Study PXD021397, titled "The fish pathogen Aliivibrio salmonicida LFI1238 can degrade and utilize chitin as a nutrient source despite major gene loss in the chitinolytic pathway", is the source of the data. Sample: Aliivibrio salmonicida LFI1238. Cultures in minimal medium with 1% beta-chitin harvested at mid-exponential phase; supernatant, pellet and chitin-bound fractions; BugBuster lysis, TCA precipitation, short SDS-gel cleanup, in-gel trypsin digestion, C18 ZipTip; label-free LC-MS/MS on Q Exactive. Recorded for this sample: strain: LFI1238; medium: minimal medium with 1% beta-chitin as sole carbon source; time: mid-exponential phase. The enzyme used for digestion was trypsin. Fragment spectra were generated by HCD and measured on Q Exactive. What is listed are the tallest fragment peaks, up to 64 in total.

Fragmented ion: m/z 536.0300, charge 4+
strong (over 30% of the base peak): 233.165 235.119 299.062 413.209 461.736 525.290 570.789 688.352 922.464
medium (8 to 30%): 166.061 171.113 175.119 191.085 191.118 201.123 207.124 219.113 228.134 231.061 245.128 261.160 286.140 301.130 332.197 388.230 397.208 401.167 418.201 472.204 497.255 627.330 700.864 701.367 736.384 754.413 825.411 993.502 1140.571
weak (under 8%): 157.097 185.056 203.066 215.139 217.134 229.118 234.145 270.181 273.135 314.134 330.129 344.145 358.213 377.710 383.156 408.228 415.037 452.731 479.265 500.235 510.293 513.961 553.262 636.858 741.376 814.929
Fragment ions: 157.097 [int GV], 171.113 [b2], 175.119 [y1], 191.118 [int AF-28], 201.123 [int DL-28], 203.066 [int DD-28], 207.124 [int PH-28], 219.113 [int AF], 228.134 [int GVA], 229.118 [int DL], 231.061 [int DD], 233.165 [int FL-28], 235.119 [int PH], 261.160 [int FL], 270.181 [int LGV], 273.135 [int HY-28], 286.140 [b3], 301.130 [int HY], 330.129 [int VDD], 332.197 [int AFL], 344.145 [int DDL], 383.156 [b4-18], 388.230 [y4], 401.167 [b4], 408.228 [int FLF], 413.209 [y7^2], 461.736 [y8^2], 479.265 [int AFLF], 497.255 [y9^2], 525.290 [y5], 553.262 [b6-18], 570.789 [y10^2], 627.330 [y11^2], 688.352 [y6], 700.864 [y12^2], 701.367 [y12^2 M+1], 736.384 [y13^2], 741.376 [b8], 825.411 [y7], 922.464 [y8], 993.502 [y9], 1140.571 [y10]
First choice: AVDDLGVAFLFAPHYHGGVR
How sure: secure, 99%
Other possibilities: none found
Elemental formula: C100H145N27O26 | Calculated monoisotopic mass: 2140.0854 Da | Precursor mass error: +2.6 ppm | Species: Aliivibrio salmonicida | Order not fixed by the main ion series: A1-V2, L5-V7, G17-V19